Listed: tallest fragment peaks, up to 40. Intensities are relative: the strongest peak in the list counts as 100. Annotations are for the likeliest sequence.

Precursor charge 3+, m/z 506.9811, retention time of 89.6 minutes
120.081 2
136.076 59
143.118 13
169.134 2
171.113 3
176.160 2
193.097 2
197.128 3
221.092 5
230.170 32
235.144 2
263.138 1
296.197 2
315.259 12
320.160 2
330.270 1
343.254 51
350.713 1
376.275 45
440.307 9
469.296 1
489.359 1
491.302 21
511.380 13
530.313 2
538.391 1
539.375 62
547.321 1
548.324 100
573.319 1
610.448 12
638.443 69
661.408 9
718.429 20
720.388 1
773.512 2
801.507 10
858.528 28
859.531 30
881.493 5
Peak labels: y1 at 376.275, y2 at 491.302, y3 at 548.324, y4 at 661.408, y5 at 718.429, y6 at 881.493, b1 at 343.254, b2 at 440.307, b3 at 539.375, b4 at 638.443, b5 at 801.507, b6 at 858.528, y3-H2O at 530.313, y5-H2O++ at 350.713, a1 at 315.259, a3 at 511.380, a4 at 610.448, a5 at 773.512, internal-GI-CO at 143.118, internal-PV-CO at 169.134, internal-GI at 171.113, internal-YG-CO at 193.097, internal-PV at 197.128, internal-YG at 221.092, internal-VY-CO at 235.144, internal-VY at 263.138, internal-PVV at 296.197, internal-VYG at 320.160, imm(Y) at 136.076, tag ion at 230.170, b6 13C at 859.531
Match: (+229.16)-LPVVYGIGDK(+229.16)
How sure: very high
Modified residues: a TMT 6/10/11-plex tag on the N-terminus and a TMT 6/10/11-plex tag on K10; Elemental formula: C66[13C]8H121N13[15N]2O18; Share of listed intensity explained: 98%; Observed mass: 1517.921 Da

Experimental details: Sample: Drosophila melanogaster. Conditions of this sample: run type: fraction series; strain: w1118; material: thorax (skeletal muscle), male; mixed conditions: age 1 week and 8 weeks; fraction: 11. The proteins underwent trypsin digestion. Fragmentation was carried out by HCD, with Orbitrap Fusion as the instrument.